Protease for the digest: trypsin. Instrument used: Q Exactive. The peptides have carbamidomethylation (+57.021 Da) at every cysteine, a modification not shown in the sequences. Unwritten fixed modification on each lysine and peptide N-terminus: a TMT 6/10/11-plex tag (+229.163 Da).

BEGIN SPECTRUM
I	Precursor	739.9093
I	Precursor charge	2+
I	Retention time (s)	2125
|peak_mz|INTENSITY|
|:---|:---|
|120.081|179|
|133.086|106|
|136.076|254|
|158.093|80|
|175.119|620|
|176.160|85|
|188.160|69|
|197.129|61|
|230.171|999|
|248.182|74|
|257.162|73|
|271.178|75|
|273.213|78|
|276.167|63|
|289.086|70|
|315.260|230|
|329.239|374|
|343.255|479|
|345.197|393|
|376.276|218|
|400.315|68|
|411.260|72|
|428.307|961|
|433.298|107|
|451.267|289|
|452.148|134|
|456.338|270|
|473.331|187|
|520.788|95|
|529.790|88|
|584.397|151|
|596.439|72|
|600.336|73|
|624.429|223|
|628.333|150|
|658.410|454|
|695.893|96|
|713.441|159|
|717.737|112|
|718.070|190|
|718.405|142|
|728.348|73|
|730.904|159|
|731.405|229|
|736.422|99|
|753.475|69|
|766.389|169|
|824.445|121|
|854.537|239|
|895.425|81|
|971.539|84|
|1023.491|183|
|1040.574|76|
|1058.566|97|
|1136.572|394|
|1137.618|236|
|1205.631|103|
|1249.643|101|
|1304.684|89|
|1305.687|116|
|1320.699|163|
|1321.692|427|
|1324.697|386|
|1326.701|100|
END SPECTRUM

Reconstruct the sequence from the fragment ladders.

The precursor ion (m/z 739.9093, charge 2+) has a neutral mass of 1477.804 Da.

From the C-terminus, the y series, with water plus one proton (19.018) as its origin:
y1 175.119: +156.101 = R
y 766.389: +591.270 = a gap that this step does not resolve
y 895.425: +129.036 = E
y 1023.491: +128.066 = Q
y 1136.572: +113.081 = L/I
What remains between the final y ion and the whole peptide (MH+)? 342.24 = L/I with the terminal +229.16

b series (read from the N-terminus; start 1.007, a proton):
b1 343.255: +342.248 = L/I with the terminal +229.16
b2 456.338: +113.083 = L/I
b3 584.397: +128.059 = Q
b4 713.441: +129.044 = E
b 971.539: +258.098 = a mass that would fit E + E
b 1058.566: +87.027 = S
b 1205.631: +147.065 = F
Gap between the last b ion and the whole peptide (MH+, less water): 255.17 = a gap (could be R + V, in either order)

Given the precursor mass, the b ion at 1205.631 and the y ion at 175.119 break bonds that are 99.07 apart: V

That gives LLQE{258.098}SFVR; these steps do not settle the rest. Any L could be I.

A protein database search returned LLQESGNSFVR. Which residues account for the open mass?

258.098 Da is SGN, whose residues add up to 258.096.
The whole peptide comes to 1477.809 Da, against 1477.804 measured.

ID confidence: firm, 99%
Peaks accounted for: 120.081 is immonium F, 158.093 is y1-NH3, 175.119 is y1, 230.171 is intact tag, 257.162 is y2-NH3, 315.260 is a1, 343.255 is b1, 456.338 is b2, 584.397 is b3, 713.441 is b4, 730.904 is precursor-H2O++, 731.405 is precursor-NH3++, 766.389 is y7, 895.425 is y8, 971.539 is b7, 1023.491 is y9, 1058.566 is b8, 1136.572 is y10, 1205.631 is b9